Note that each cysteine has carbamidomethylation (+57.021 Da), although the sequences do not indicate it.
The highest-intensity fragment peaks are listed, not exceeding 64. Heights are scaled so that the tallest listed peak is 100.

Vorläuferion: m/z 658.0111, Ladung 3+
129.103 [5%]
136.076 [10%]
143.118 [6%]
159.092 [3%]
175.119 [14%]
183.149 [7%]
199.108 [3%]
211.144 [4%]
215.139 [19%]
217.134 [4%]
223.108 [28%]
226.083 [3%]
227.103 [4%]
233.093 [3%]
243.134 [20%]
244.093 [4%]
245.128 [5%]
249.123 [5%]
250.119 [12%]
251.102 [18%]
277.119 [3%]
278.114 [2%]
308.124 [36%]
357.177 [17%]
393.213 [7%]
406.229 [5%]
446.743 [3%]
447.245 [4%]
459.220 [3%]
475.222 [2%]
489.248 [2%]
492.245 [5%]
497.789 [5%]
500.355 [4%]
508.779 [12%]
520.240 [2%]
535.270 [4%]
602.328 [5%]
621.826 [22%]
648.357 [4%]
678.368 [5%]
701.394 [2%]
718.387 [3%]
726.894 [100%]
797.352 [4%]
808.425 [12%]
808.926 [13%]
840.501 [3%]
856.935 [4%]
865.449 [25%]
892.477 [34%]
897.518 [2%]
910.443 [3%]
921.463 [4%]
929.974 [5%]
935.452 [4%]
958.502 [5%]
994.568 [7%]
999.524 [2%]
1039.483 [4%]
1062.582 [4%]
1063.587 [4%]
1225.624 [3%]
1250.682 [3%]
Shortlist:
#1 LENYPIPEPGPNEVLLR + a sodium ion in place of a proton (+21.982 Da) (site open): 90%
What each peak is: 136.076 is immonium Y | 175.119 is y_1 | 183.149 is int PI-CO | 211.144 is int PI | 215.139 is a_2 | 226.083 is int EN-H2O | 243.134 is b_2 | 244.093 is int EN | 250.119 is int NY-CO | 278.114 is int NY | 357.177 is b_3 | 459.220 is int PIPE[Cation:Na] | 492.245 is a_4 | 497.789 is y_9^2+ | 500.355 is y_4 | 520.240 is b_4 | 621.826 is y_11^2+ | 678.368 is y_12^2+ | 718.387 is y_13-NH3^2+ | 726.894 is y_13^2+ | 808.425 is y_14^2+ | 808.926 is y_14^2+ isotope | 840.501 is y_7 | 856.935 is y_15-NH3^2+ | 865.449 is y_15^2+ | 897.518 is y_8 | 921.463 is y_16-NH3^2+ | 929.974 is y_16^2+ | 994.568 is y_9 | 1225.624 is y_11-NH3

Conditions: The material is from Homo sapiens. The sample: material: lens fiber cells; extract: urea-insoluble fraction. Enzymatic digestion was performed using trypsin. Note that the data were acquired on Q Exactive with HCD fragmentation.